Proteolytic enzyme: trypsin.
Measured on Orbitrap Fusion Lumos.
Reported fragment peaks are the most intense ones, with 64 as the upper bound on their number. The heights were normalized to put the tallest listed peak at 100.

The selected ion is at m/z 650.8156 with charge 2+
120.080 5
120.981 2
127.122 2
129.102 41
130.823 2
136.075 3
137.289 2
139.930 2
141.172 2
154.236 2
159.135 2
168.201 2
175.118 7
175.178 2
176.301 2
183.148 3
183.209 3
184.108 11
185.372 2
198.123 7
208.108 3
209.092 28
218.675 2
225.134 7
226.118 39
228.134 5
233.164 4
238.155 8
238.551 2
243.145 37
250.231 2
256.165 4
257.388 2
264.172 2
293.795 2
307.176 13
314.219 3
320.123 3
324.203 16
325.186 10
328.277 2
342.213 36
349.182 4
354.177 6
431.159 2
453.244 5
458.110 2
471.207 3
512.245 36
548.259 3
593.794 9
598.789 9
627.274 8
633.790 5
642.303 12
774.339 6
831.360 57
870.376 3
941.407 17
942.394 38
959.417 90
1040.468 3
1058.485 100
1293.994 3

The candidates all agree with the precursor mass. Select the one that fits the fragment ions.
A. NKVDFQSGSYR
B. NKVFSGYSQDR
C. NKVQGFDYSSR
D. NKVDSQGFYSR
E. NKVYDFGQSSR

Answer: C (NKVQGFDYSSR).

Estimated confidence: 0.99
Peak annotations:
y9 1058.485
y8 959.417
y7 831.360
b2-NH3 226.118
y8-NH3 942.394
b2 243.145
y4 512.245
b3 342.213
y8-H2O 941.407
b3-H2O 324.203
parent-NH3++ 642.303
b3-NH3 325.186
y10++ 593.794
y5 627.274
y1 175.118
b2-H2O 225.134
y6 774.339
internal VQ 228.134
b4-NH3 453.244
immonium F 120.080
y3 349.182
y8-H2O++ 471.207
y9-H2O 1040.468
a3 314.219
internal GFD 320.123
immonium Y 136.075